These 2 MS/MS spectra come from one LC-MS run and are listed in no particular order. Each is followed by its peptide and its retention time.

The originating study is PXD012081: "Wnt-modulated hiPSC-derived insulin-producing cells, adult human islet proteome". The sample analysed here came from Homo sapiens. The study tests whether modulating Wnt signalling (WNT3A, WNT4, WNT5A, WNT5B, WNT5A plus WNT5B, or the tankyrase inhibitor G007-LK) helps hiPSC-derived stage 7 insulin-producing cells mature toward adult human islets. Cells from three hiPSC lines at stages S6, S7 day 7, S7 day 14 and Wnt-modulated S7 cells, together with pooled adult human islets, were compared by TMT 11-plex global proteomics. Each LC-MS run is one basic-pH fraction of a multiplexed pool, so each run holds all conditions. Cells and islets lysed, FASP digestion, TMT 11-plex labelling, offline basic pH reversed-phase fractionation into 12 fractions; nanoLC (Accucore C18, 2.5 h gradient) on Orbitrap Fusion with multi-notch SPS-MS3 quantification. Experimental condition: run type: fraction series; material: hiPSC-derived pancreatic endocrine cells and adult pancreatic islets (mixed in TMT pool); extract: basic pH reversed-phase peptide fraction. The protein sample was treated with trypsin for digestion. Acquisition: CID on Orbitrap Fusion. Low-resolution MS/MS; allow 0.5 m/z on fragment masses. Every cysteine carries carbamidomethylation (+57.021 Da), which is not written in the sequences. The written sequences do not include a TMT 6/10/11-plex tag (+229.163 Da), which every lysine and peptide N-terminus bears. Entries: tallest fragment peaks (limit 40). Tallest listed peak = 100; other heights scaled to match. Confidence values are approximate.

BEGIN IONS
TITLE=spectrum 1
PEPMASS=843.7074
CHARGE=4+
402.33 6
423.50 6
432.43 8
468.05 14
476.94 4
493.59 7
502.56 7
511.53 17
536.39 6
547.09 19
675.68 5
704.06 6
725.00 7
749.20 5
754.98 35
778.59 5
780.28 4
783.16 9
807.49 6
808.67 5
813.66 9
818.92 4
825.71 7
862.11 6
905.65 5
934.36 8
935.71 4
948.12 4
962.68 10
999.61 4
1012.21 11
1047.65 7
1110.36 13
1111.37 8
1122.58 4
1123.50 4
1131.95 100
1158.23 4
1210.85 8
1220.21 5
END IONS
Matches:
  ATPPPSTASAPAAVNSSASADKPLSNM(ox)K, probability 0.85
  ATPPPSTASAPAAVNSSASADKP(ox)LSNMK, probability 0.15
Ions assigned (first sequence): 934.36 y6, 783.16 y10^2+, 962.68 y14^2+, 1012.21 y15^2+, 1047.65 y16^2+, 1131.95 y18^2+, 754.98 y18^3+, 402.33 b2, 780.28 b6, 1110.36 b10, 725.00 b14^2+, 948.12 b19^2+, 1210.85 y20^2+ or b22-18^2+, 1111.37 b10 M+1
RT: 64.2 min

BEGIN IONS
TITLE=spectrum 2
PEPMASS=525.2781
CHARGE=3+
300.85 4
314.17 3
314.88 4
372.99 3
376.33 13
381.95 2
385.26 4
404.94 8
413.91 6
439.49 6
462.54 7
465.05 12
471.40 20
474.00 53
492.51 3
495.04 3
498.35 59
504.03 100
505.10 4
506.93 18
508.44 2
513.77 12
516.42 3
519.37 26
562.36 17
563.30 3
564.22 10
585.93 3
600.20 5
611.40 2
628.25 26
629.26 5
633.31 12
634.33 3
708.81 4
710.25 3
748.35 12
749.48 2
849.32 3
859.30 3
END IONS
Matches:
  M(ox)NHPTDAWK, probability 0.99
Ions assigned: 376.33 y1, 562.36 y2, 633.31 y3, 748.35 y4, 849.32 y5, 474.00 y6^2+, 628.25 b3, 471.40 b6^2+, 506.93 b7^2+, 519.37 precursor-18^3+, 563.30 y2 M+1, 629.26 b3 M+1, 634.33 y3 M+1, 749.48 y4 M+1
RT: 21.9 min